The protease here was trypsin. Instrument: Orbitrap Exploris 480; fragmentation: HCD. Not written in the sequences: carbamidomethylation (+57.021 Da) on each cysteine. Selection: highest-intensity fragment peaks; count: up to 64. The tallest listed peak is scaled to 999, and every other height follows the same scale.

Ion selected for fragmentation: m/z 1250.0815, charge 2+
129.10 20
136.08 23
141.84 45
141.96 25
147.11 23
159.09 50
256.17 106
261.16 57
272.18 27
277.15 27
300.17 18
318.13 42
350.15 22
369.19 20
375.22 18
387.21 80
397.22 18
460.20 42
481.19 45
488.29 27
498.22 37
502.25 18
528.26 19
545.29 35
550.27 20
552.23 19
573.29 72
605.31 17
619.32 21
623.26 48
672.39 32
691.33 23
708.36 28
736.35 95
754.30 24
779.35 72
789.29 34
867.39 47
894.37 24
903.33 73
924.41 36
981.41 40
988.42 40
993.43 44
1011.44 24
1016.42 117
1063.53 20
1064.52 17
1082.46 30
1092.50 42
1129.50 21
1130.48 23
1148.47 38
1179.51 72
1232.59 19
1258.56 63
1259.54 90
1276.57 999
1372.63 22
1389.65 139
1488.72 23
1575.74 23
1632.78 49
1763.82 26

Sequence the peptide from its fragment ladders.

Precursor (2+) at m/z 1250.0815: neutral mass 2498.148 Da.

Reading from the C-terminal end, the y series starts at water plus a proton (19.018):
y1 147.11: +128.09 = K
y? 261.16: +114.05 = a gap consistent with N, or G + G
y? 488.29: +227.13 = possibly A + R, or L/I + N, or Q + V
y? 619.32: +131.03 = M
y? 779.35: +160.03 = C(+57.02)
y? 894.37: +115.02 = D
y? 981.41: +87.04 = S
y? 1082.46: +101.05 = T
y? 1179.51: +97.05 = P
y? 1276.57: +97.06 = P
y? 1389.65: +113.08 = L/I
y? 1488.72: +99.07 = V
y? 1575.74: +87.02 = S
y? 1632.78: +57.04 = G
y? 1763.82: +131.04 = M
MH+ exceeds the last y ion by 735.34, corresponding to a stretch of undetermined residues

b ions read from the N-terminal end; the starting point is a proton (1.007):
b? 256.17: +255.16 = possibly R + V
b? 387.21: +131.04 = M
b? 573.29: +186.08 = W
b? 736.35: +163.06 = Y
b? 867.39: +131.04 = M
b? 924.41: +57.02 = G
b? 1011.44: +87.03 = S

What the steps support is [gap 255.16]MWYMGSVLPPTSDCM[gap 227.13][gap 114.05]K; they leave the rest open. I and L are not distinguished.

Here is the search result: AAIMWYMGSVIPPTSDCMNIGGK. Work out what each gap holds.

AAI weighs 255.158, for the gap of 255.16.
NI weighs 227.127, for the gap of 227.13.
GG weighs 114.043, for the gap of 114.05.
Total: 2498.147 Da calculated, 2498.148 Da from the precursor.

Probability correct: 99%
Annotated peaks:
y1-H2O	129.10
Imm-Y	136.08
y1	147.11
Imm-W	159.09
b3	256.17
y3	261.16
int(MW)	318.13
int(WY)	350.15
b4-H2O	369.19
b4	387.21
int(MWY)	481.19
y5	488.29
int(PPTSD)	498.22
int(AIMW)	502.25
a5	545.29
b5	573.29
y6	619.32
a6	708.36
b6	736.35
y7	779.35
b7	867.39
y8	894.37
b8	924.41
y9	981.41
b9-H2O	993.43
b9	1011.44
y10	1082.46
b10-H2O	1092.50
y11	1179.51
y12-H2O	1258.56
y12-NH3	1259.54
y12	1276.57
y13-NH3	1372.63
y13	1389.65
y14	1488.72
y15	1575.74
y16	1632.78
y17	1763.82